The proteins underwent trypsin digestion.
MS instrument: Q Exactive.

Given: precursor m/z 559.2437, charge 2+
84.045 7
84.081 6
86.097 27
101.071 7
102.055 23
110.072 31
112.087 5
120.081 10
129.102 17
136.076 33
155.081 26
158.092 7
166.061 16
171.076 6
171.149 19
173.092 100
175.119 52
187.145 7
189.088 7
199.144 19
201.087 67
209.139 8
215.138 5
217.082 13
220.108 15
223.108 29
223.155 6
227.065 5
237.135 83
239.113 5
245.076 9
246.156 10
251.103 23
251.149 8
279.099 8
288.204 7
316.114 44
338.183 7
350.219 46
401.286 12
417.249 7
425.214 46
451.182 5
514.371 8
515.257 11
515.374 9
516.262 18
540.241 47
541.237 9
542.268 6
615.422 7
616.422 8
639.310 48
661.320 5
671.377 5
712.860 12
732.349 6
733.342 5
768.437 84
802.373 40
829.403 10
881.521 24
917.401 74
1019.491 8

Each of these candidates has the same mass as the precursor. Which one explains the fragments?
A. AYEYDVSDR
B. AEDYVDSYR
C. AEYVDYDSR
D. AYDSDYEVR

B, sequence AEDYVDSYR.

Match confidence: high
Matched peaks: 84.05 (imm. E-H2O) | 102.06 (imm. E) | 112.09 (imm. R-NH3) | 136.08 (imm. Y) | 158.09 (y1-NH3) | 173.09 (a2) | 175.12 (y1) | 201.09 (b2) | 217.08 (int(ED-CO)) | 227.07 (int(ED-H2O)) | 245.08 (int(ED)) | 279.10 (int(DY)) | 316.11 (b3) | 338.18 (y2) | 425.21 (y3) | 540.24 (y4) | 639.31 (y5) | 802.37 (y6) | 917.40 (y7)
Probable co-eluting peptide: SYQDRPVPAEDLER (3+), giving 251.10 (b2) | 417.25 (y3) | 661.32 (y5) | 732.35 (y6) | 829.40 (y7)